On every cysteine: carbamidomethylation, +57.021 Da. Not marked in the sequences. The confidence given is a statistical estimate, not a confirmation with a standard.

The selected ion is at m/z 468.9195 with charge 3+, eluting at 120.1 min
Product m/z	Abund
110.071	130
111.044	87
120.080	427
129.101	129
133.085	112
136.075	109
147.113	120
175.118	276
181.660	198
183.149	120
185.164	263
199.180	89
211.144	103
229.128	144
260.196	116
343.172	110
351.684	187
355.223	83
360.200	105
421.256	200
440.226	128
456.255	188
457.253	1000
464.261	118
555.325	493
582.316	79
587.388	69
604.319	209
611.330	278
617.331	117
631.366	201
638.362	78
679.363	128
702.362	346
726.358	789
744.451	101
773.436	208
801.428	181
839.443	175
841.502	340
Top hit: RGELVM[Oxidation]VFPGGAR [0.99]
Modified residues: oxidation on M6 | Monoisotopic mass: 1403.7344 Da | Explained intensity: 49% | Bond coverage: 8 of 12 | Source protein: Probable membrane protein (Rv1920, O53962) | Organism: Mycobacterium tuberculosis | Measured neutral mass: 1403.737 Da
Ions assigned:
Imm-F	120.08
y1	175.12
y5++	229.13
b3	343.17
b6++	351.68
y4	360.20
y5-NH3	440.23
b4	456.26
y5	457.25
b5	555.33
y6	604.32
b6-CH4SO	638.36
b6	702.36
a7	773.44
b7	801.43

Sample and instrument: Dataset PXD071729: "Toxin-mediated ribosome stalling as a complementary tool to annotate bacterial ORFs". Sample origin: Mycobacterium tuberculosis H37Rv. Protein cleavage by trypsin. Instrument for these spectra: Orbitrap Eclipse.